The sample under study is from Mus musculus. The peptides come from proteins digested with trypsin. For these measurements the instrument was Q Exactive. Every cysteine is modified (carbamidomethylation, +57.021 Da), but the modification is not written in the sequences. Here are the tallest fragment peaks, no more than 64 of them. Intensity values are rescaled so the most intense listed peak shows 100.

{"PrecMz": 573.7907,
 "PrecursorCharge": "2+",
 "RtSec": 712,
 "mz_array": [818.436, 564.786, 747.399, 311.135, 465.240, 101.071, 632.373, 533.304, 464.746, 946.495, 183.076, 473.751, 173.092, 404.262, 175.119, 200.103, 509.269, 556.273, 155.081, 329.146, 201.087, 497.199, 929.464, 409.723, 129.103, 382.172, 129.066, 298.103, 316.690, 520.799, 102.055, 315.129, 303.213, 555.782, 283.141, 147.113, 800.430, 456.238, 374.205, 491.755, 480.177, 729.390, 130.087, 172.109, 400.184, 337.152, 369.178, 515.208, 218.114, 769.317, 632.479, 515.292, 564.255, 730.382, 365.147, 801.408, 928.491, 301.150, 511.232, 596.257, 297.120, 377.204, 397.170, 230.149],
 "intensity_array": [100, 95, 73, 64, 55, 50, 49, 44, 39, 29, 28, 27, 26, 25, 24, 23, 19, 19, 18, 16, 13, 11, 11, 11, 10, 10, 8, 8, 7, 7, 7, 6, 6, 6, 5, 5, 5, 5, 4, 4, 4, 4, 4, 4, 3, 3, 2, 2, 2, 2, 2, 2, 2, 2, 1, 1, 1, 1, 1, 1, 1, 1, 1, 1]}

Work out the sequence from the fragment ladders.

Neutral mass 1145.567 Da (precursor m/z 573.7907, 2+).

y ladder (C-terminus first), start = water + proton (19.018):
y1 175.119: +156.101 = R
y2 303.213: +128.094 = K
y3 404.262: +101.049 = T
y4 533.304: +129.042 = E
y5 632.373: +99.069 = V
y6 747.399: +115.026 = D
y7 818.436: +71.037 = A
y8 946.495: +128.059 = Q
Gap from the last y ion to MH+: 200.08 = a gap that fits A + E (order open)

With a proton (1.007) as the starting point, the b ladder from the N-terminus reads:
b2 201.087: +200.080 = a gap that fits A + E (order open)
b3 329.146: +128.059 = Q
b4 400.184: +71.038 = A
b5 515.208: +115.024 = D

Together the steps give <gap 200.080>QADVETKR, with each open stretch written as its mass.

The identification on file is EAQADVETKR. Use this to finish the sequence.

EA accounts for the 200.080 gap (calc. 200.080).
Peptide mass: 1145.568 Da (calculated).

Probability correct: 0.99
Assigned peaks: Imm-Q = 101.071, a1 = 102.055, internal AQ-CO = 172.109, a2 = 173.092, y1 = 175.119, b2-H2O = 183.076, internal AQ = 200.103, b2 = 201.087, internal TK = 230.149, a3 = 301.150, y2 = 303.213, b3-H2O = 311.135, internal QAD = 315.129, y5++ = 316.690, b3 = 329.146, y6++ = 374.205, b4-H2O = 382.172, b4 = 400.184, y3 = 404.262, y7++ = 409.723, y8-H2O++ = 464.746, y8-NH3++ = 465.240, y8++ = 473.751, b5-H2O = 497.199, y9++ = 509.269, b5 = 515.208, y4-H2O = 515.292, y4 = 533.304, precursor-H2O++ = 564.786, y5 = 632.373, y6-H2O = 729.390, y6 = 747.399, y7-H2O = 800.430, y7-NH3 = 801.408, y7 = 818.436, y8-H2O = 928.491, y8-NH3 = 929.464, y8 = 946.495